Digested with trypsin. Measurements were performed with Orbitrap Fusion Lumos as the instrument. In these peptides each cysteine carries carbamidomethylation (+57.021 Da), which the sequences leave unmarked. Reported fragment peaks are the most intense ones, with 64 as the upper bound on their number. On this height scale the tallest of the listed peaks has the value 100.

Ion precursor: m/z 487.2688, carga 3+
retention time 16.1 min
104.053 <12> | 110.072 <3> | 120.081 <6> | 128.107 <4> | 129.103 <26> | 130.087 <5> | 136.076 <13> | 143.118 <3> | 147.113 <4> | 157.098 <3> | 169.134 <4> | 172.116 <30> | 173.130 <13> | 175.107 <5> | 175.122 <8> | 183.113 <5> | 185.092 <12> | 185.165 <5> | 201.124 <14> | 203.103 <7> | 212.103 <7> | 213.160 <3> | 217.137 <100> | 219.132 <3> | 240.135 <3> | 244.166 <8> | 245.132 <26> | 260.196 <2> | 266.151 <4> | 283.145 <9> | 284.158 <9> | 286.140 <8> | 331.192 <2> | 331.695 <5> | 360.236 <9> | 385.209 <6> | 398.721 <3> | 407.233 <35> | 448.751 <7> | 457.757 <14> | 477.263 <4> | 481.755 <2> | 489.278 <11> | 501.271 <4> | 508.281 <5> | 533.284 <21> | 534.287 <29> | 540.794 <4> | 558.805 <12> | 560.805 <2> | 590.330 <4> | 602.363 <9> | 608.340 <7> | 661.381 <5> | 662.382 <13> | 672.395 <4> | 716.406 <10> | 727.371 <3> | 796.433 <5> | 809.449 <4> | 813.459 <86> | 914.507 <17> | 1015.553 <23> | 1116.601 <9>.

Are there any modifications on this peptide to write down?
No, there is none to report.

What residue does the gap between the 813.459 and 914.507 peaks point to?
The spacing comes out at 101.048. That corresponds to threonine (T), residue mass 101.048.

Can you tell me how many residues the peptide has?
Peptide length = 13 residues.

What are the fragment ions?
104.053 (imm. M), 173.130 (int VT-28), 175.107 (int TT-28), 183.113 (int VT-18), 185.092 (int TT-18), 185.165 (int IV-28), 201.124 (int VT), 203.103 (int TT), 212.103 (int PN), 213.160 (int IV), 217.137 (a2), 245.132 (b2), 360.236 (y3), 398.721 (y7-17(2+)), 407.233 (y7(2+)), 448.751 (y8-18(2+)), 457.757 (y8(2+)), 489.278 (y4), 508.281 (y9(2+)), 558.805 (y10(2+)), 602.363 (y5), 608.340 (y11(2+)), 716.406 (y6), 796.433 (y7-17), 813.459 (y7), 914.507 (y8), 1015.553 (y9), 1116.601 (y10)

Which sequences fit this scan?
- MIVTTTPNIEGKR 99%

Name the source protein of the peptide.
UPF0145 protein VC_A0951 (VC_A0951, Q9KKZ9), residues 1 to 13.

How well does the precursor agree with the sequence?
Calc. m/z 487.2694, error -1.3 ppm.

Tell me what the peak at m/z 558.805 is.
That's y10(2+) at m/z 558.805, in other words the last 10 residues (TTTPNIEGKR), charge 2+.

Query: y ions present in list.
y3, y4, y5, y6, y7, y8, y9, y10 and y11.